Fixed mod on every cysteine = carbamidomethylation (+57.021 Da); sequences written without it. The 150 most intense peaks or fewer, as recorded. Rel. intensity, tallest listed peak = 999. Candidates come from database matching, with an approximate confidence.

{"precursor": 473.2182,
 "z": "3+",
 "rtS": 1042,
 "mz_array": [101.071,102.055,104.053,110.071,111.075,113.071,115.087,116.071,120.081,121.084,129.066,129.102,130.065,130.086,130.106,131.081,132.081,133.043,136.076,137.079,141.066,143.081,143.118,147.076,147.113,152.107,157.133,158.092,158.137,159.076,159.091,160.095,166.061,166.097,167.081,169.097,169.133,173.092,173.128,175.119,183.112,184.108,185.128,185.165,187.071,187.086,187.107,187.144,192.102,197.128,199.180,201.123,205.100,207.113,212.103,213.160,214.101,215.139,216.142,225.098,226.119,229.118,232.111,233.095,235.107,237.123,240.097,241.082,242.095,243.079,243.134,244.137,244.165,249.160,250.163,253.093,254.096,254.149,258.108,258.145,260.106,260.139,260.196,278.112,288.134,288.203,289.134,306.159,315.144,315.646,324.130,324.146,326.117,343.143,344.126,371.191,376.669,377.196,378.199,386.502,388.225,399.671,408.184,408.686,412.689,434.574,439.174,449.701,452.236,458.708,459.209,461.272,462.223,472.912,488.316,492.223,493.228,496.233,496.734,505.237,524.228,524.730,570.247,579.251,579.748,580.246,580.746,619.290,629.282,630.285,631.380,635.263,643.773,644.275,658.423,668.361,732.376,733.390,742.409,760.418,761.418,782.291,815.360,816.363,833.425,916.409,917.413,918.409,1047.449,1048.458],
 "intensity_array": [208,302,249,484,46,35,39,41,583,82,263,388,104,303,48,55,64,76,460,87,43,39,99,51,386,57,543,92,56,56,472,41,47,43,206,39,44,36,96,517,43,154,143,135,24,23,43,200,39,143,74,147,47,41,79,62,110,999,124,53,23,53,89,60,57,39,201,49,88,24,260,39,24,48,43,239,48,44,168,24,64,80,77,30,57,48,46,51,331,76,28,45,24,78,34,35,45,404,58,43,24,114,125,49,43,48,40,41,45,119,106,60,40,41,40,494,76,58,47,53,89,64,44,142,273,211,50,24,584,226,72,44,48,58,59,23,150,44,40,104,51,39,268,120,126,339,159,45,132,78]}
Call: LEQMTWHDAMR - 99%
PTMs: none
Elemental formula: C60H92N18O18S2
Precursor mass error: +3.5 ppm
Matched intensity: 56%
Bond coverage: 9 of 10
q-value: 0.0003
Neutral mass: 1416.633 Da
Assigned peaks:
* 101.071 = immonium Q
* 102.055 = immonium E
* 104.053 = immonium M
* 110.071 = immonium H
* 111.075 = immonium H isotope
* 158.092 = y1-NH3
* 159.076 = internal DA-CO
* 159.091 = immonium W
* 160.095 = immonium W isotope
* 175.119 = y1
* 187.071 = internal DA
* 205.100 = internal MT-CO
* 215.139 = a2
* 216.142 = a2 isotope
* 225.098 = internal HD-CO
* 232.111 = internal QM-CO
* 233.095 = internal MT
* 240.097 = internal EQ-H2O
* 243.134 = b2
* 244.137 = b2 isotope
* 253.093 = internal HD
* 254.096 = internal HD isotope
* 258.108 = internal EQ
* 260.106 = internal QM
* 260.139 = internal TW-CO
* 288.134 = internal TW
* 289.134 = y2-NH3
* 306.159 = y2
* 315.144 = y5^2+
* 315.646 = y5^2+ isotope
* 324.130 = internal HDA
* 324.146 = internal WH
* 371.191 = b3
* 377.196 = y3
* 378.199 = y3 isotope
* 399.671 = y6-NH3^2+
* 408.184 = y6^2+
* 408.686 = y6^2+ isotope
* 439.174 = internal WHD
* 449.701 = y7-H2O^2+
* 458.708 = y7^2+
* 459.209 = y7^2+ isotope
* 492.223 = y4
* 493.228 = y4 isotope
* 524.228 = y8^2+
* 524.730 = y8^2+ isotope
* 579.251 = y9-H2O^2+
* 579.748 = y9-NH3^2+
* 580.246 = y9-NH3^2+ isotope
* 580.746 = y9-NH3^2+ 2nd isotope
* 629.282 = y5
* 630.285 = y5 isotope
* 643.773 = y10-H2O^2+
* 644.275 = y10-H2O^2+ isotope
* 815.360 = y6
* 816.363 = y6 isotope
* 916.409 = y7
* 917.413 = y7 isotope
* 918.409 = y7 2nd isotope
* 1047.449 = y8
* 1048.458 = y8 isotope

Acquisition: The proteins underwent trypsin digestion. Acquisition: HCD on Q Exactive.